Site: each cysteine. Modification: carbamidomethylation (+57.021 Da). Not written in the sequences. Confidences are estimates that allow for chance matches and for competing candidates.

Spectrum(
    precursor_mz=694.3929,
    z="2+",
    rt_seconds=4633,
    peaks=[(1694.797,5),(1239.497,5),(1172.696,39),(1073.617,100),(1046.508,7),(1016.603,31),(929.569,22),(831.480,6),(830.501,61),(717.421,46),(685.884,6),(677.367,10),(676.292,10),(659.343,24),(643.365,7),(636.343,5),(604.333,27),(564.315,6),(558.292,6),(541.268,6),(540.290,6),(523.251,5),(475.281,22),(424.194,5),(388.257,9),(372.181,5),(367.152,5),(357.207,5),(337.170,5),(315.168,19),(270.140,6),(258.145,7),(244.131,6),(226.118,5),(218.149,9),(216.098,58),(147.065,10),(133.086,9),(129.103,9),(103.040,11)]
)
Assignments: 129.103 is y1-H2O; 216.098 is b2; 218.149 is y2; 226.118 is VGS-H2O internal; 244.131 is VGS internal; 258.145 is SGL internal; 315.168 is b3; 388.257 is y4; 475.281 is y5; 541.268 is b6-NH3; 558.292 is b6; 604.333 is y6; 685.884 is precursor-NH3++; 717.421 is y7; 830.501 is y8; 929.569 is y9; 1016.603 is y10; 1073.617 is y11; 1172.696 is y12
Peptide candidates:
  TNVGSVLLESGLAK | 99%
Molecular formula: C60H106N16O21
Calculated monoisotopic mass: 1386.7718 Da
Backbone bonds with an ion: 10 of 13
Order not fixed by the main ion series: T1-N2, G11-L12, A13-K14

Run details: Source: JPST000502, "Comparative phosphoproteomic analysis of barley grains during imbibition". Embryos from imbibed half-grains were extracted in 8 M urea, digested with Lys-C and trypsin, and SDB-XC desalted. Phosphopeptides were enriched by HAMMOC titania tips and analysed by LC-MS/MS on a TripleTOF 5600. Experimental condition: organism: Hordeum vulgare; strain: Golden Promise; material: embryo; extract: phosphopeptide enrichment (HAMMOC, titania). Digest: trypsin. MS/MS acquired on TripleTOF 5600.